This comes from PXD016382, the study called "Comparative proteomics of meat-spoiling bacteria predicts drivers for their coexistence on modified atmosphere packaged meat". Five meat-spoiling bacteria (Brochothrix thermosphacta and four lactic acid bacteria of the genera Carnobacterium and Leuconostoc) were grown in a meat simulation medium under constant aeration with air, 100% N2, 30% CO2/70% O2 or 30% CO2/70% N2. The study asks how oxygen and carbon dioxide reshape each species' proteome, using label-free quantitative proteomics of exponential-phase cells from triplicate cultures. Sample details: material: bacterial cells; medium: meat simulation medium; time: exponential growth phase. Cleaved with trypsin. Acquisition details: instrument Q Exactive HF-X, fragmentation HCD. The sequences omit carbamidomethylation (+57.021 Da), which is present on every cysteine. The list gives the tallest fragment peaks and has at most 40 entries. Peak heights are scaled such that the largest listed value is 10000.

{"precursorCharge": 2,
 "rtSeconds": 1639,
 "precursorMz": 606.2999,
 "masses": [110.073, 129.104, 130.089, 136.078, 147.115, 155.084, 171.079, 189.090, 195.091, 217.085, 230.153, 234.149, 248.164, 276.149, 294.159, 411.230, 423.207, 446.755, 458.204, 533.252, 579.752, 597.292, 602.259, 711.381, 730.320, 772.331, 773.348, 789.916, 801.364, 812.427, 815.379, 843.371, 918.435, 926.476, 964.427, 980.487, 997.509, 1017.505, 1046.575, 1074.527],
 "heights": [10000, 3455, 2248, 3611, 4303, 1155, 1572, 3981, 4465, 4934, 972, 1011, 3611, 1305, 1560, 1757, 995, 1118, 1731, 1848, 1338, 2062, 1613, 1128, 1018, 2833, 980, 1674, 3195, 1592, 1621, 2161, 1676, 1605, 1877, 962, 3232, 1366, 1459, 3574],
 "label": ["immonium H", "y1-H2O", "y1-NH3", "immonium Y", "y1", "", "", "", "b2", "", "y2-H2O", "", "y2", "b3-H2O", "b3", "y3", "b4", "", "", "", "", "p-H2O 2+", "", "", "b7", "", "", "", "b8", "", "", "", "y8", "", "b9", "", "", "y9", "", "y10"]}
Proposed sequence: HGVEGSYAYTK
Match confidence: almost certain, 99%
Alternatives: -
Calculated monoisotopic mass: 1210.5619 Da; Error: +19.3 ppm; Matched intensity: 57%; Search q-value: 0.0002; Measured neutral mass: 1210.585 Da; Order not shown by the fragments: G5-Y7